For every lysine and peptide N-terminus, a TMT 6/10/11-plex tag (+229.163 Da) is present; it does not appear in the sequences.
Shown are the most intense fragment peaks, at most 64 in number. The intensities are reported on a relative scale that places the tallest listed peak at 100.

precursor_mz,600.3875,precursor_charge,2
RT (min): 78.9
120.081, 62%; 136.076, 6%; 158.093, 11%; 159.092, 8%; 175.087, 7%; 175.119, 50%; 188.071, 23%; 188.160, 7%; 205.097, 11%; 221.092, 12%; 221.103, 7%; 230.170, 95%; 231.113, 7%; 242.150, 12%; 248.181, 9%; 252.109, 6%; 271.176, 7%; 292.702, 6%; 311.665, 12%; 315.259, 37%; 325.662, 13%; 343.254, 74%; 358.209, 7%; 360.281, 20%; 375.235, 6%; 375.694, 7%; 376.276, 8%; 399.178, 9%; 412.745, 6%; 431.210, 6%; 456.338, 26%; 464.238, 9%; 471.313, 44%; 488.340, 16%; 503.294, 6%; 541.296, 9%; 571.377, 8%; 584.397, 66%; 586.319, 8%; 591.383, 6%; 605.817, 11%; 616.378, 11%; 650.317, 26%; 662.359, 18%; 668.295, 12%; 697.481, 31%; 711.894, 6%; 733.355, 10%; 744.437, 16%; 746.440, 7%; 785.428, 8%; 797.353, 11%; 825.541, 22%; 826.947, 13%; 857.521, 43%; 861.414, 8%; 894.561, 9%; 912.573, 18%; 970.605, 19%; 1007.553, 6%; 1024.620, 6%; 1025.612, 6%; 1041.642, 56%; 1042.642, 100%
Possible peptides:
1. LLQIQSLR: confident
PTMs: only the fixed ones; Molecular formula: C51[13C]4H99N14[15N]O14; Calculated monoisotopic mass: 1198.7600 Da; Matched intensity: 44%; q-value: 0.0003; Protein: RE59232p (CG7477, Q9VEG8); Position in protein: 212-219; Protein's organism: Drosophila melanogaster; Measured neutral mass: 1198.760 Da
Identified fragments:
158.093 y1-NH3+
175.119 y1+
230.170 intact tag
271.176 y2-NH3+
315.259 a1+
343.254 b1+
358.209 y3-NH3+
375.235 y3+
456.338 b2+
503.294 y4+
584.397 b3+
591.383 p-H2O++
616.378 y5+
697.481 b4+
744.437 y6+
825.541 b5+
857.521 y7+
894.561 b6-H2O+
912.573 b6+

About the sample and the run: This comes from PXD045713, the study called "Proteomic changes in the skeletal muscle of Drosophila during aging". The sample originates from Drosophila melanogaster. Enzyme: trypsin. The instrument was Orbitrap Fusion, and the fragmentation method was HCD.